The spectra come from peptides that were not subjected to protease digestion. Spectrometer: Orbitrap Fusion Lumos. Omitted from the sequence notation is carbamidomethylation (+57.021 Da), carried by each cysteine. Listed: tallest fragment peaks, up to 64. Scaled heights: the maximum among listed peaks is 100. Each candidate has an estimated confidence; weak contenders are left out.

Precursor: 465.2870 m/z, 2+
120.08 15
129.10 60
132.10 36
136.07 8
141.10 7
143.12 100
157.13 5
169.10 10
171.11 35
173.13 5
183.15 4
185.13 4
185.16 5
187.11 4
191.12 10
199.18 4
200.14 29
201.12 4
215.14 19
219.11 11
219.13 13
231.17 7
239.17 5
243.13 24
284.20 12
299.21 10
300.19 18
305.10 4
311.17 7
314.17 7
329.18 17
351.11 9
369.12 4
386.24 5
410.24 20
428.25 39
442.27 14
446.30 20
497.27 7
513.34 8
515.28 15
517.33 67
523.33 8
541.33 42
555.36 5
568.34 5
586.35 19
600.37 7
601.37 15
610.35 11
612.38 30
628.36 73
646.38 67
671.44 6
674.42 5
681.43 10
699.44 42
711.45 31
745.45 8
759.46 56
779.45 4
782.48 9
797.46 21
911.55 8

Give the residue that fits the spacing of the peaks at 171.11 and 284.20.
The match is leucine or isoleucine (L/I): gap 113.09, residue mass 113.08.

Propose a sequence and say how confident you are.
GLLEAKVSL 99%

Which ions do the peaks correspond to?
132.10 is y1 | 143.12 is a2 | 169.10 is internal VS-H2O | 171.11 is b2 | 187.11 is internal VS | 200.14 is internal AK | 201.12 is y2-H2O | 215.14 is y4-NH3(2+) | 219.13 is y2 | 243.13 is internal LE | 284.20 is b3 | 299.21 is internal AKV | 300.19 is y3-H2O | 311.17 is internal EAK-H2O | 314.17 is internal LEA | 329.18 is internal EAK | 386.24 is internal AKVS | 428.25 is internal EAKV | 442.27 is internal LEAK | 446.30 is y4 | 517.33 is y5 | 628.36 is y6-H2O | 646.38 is y6 | 759.46 is y7

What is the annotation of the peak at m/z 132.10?
m/z 132.10 is due to y1, that is, the last residue (L), charge 1+.

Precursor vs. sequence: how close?
Referenced to the computed m/z of 465.2869, the error is +0.1 ppm.

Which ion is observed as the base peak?
m/z 143.12 = a2; the first 2 residues (GL), charge 1+, minus CO.

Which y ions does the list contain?
y1, y2, y4, y5, y6 and y7.